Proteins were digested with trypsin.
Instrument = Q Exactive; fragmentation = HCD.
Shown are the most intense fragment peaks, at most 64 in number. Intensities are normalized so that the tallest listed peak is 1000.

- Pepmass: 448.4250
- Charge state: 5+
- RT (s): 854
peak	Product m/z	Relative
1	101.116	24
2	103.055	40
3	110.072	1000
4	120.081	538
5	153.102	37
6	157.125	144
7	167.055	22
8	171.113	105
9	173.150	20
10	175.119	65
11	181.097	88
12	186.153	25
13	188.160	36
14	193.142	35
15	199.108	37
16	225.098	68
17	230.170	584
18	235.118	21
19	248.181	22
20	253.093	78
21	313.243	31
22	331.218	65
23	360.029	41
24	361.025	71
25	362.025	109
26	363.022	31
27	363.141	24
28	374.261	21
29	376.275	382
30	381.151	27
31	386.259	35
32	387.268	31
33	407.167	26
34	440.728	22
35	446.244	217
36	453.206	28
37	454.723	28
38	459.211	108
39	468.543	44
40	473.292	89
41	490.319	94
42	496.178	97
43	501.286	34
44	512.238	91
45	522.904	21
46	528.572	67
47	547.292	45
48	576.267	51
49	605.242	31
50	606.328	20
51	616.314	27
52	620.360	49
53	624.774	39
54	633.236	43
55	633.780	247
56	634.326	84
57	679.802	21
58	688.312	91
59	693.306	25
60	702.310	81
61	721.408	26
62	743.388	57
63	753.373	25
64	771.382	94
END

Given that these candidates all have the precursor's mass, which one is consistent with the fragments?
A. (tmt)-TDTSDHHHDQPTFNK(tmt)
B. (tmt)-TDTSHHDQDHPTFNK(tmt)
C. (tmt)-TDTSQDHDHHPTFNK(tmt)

Candidate B. Matching b and y ions: 9 for A, 13 for B and 9 for C.

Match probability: 0.99
What each peak is:
imm H: 110.072
imm F: 120.081
internal-PT-CO: 171.113
internal-PT-H2O: 181.097
internal-PT: 199.108
internal-SH: 225.098
cleaved tag: 230.170
internal-HP: 235.118
internal-HD: 253.093
b1: 331.218
y1: 376.275
internal-HDQ: 381.151
b2: 446.244
b6(2+): 454.723
b10(3+): 468.543
y2-NH3: 473.292
y2: 490.319
internal-HDQD: 496.178
b7(2+): 512.238
b3: 547.292
b8(2+): 576.267
a4: 606.328
b4-H2O: 616.314
y3-NH3: 620.360
b9-H2O(2+): 624.774
b9(2+): 633.780
b4: 634.326
b10-H2O(2+): 693.306
b10(2+): 702.310
y4-NH3: 721.408
a5: 743.388
b5-H2O: 753.373
b5: 771.382